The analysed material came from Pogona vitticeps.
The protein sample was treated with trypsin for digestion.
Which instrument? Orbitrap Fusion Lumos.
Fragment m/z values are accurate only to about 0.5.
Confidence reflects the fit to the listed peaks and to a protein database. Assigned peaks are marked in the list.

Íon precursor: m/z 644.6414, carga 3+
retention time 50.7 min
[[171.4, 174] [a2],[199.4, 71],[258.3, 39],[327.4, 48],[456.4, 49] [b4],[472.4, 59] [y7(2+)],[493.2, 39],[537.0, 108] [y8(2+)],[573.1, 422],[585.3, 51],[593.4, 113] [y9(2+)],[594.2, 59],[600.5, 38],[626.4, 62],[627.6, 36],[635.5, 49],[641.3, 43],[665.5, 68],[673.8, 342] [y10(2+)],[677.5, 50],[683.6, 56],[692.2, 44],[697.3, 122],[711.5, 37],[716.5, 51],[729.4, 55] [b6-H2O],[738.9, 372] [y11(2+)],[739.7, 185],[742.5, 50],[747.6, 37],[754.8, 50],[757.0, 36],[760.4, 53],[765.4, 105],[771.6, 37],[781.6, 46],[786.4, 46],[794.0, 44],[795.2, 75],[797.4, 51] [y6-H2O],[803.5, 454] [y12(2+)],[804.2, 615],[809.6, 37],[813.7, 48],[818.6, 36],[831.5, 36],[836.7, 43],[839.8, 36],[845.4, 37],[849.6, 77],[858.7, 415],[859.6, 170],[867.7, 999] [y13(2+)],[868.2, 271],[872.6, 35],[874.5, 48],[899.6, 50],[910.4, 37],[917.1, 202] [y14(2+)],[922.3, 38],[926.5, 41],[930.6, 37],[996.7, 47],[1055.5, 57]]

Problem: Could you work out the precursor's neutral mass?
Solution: That works out to 1930.902 Da: (m/z − 1.00728) × 3.

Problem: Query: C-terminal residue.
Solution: R, that is, arginine.

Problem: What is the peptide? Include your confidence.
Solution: VVQEMC(+57.02)IEQYRSFSR
P(correct): 99%

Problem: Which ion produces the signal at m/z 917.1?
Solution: The peak at m/z 917.1 comes from y14(2+), that is, the last 14 residues (VQEMCIEQYRSFSR), charge 2+.

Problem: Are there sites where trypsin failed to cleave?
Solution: Count: 1. Location: after R11.

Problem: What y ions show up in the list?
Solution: y7, y8, y9, y10, y11, y12, y13 and y14.